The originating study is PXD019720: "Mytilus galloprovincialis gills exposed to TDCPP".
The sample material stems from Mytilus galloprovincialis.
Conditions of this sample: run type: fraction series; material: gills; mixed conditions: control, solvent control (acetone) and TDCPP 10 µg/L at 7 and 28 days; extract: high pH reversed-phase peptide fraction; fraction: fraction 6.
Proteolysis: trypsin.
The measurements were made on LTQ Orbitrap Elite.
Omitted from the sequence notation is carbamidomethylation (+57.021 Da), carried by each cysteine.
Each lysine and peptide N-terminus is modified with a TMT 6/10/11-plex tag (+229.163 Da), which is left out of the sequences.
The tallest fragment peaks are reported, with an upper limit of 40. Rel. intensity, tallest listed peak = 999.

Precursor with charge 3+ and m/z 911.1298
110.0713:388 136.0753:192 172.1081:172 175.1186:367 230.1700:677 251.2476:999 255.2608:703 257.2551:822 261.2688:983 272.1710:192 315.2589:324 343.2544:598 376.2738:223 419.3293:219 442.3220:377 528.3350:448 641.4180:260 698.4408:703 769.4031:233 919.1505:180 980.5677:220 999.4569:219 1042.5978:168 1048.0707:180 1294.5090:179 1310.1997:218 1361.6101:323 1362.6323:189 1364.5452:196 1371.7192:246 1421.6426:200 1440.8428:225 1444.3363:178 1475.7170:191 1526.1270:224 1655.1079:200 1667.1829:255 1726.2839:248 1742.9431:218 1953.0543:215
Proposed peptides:
#1 LANLGPGQYNLGSFADDWGTIHR	90%
Calculated mass: 2730.3717 Da; Error: -1.5 ppm; Explained intensity: 37%; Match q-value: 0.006; Taxon: Mytilus galloprovincialis; Precursor neutral mass: 2730.368 Da; Residues the ladder does not order: A2-N3, P6-Q8, Y9-L11, G12-A15, W18-H22
Fragment ions: 698.4408 [b5], 230.1700 [tag ion], 343.2544 [b1], 528.3350 [b3], 110.0713 [imm. H], 175.1186 [y1], 315.2589 [a1], 1361.6101 [y12], 641.4180 [b4], 769.4031 [y6], 980.5677 [b8], 999.4569 [y8], 136.0753 [imm. Y]